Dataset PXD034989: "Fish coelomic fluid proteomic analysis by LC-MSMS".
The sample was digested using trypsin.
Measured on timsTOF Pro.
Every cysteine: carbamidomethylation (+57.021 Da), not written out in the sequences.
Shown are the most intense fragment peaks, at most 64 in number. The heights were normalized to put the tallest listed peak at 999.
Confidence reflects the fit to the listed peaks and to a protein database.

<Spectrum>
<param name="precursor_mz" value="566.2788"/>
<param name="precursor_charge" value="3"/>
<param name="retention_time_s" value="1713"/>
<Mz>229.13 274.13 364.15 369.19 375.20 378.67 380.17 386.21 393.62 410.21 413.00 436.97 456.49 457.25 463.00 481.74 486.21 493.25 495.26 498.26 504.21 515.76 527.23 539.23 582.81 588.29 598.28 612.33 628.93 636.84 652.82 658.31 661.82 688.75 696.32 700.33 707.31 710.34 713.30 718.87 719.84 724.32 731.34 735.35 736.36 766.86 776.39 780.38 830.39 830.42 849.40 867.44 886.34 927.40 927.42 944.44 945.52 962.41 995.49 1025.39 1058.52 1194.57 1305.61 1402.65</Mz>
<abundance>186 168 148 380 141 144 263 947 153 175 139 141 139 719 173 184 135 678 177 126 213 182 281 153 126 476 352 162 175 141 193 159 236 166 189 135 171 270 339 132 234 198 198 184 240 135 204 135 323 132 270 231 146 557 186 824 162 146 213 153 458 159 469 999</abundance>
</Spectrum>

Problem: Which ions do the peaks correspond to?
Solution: 386.21 = y3; 944.44 = y8; 457.25 = y4; 493.25 = int(INQH); 927.40 = y8-NH3; 588.29 = y5; 1305.61 = y11-NH3; 369.19 = y3-NH3; 830.39 = y7; 710.34 = y12-NH3++; 380.17 = int(NQH); 661.82 = y11++; 867.44 = b7; 995.49 = b8; 696.32 = b12-NH3++; 229.13 = y4++; 1194.57 = y10; 375.20 = b3; 766.86 = y13-NH3++; 498.26 = b8++

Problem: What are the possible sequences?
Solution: FINQHINQNMAPNR
Posterior probability: 0.99

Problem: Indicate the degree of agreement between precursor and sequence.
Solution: Calculation gives m/z 566.2827, hence an error of -6.9 ppm.

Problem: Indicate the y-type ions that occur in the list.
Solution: y3, y4, y5, y7, y8, y10 and y11.

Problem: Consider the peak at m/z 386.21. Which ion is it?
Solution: Peak at m/z 386.21, assigned y3: the last 3 residues (PNR), charge 1+.

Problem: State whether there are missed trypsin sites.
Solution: No, none.